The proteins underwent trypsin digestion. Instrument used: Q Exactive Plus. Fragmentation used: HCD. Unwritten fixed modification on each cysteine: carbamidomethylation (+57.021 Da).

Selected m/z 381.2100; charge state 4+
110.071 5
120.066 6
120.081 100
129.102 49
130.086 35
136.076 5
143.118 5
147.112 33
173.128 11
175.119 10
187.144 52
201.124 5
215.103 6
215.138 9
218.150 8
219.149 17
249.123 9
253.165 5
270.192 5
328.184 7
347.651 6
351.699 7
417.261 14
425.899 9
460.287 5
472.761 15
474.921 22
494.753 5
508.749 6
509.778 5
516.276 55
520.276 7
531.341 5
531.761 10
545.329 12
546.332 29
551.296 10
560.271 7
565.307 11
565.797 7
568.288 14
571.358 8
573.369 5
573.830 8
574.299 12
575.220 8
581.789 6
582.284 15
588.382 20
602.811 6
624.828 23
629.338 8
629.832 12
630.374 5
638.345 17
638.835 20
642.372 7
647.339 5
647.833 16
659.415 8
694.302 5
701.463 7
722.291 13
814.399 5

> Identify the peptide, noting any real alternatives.
  VFERCELARTLK - 99%

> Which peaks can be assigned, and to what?
imm. F = 120.08; y1-H2O+ = 129.10; y1-NH3+ = 130.09; y1+ = 147.11; a2+ = 219.15; y10+++ = 425.90; y11+++ = 474.92; y9-NH3++ = 565.31; y5-NH3+ = 571.36; int(ERCE) = 575.22; y5+ = 588.38; y10-H2O++ = 629.34; y10-NH3++ = 629.83; y10++ = 638.35; y6+ = 701.46

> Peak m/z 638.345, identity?
That's y10++ at m/z 638.345, in other words the last 10 residues (ERCELARTLK), charge 2+.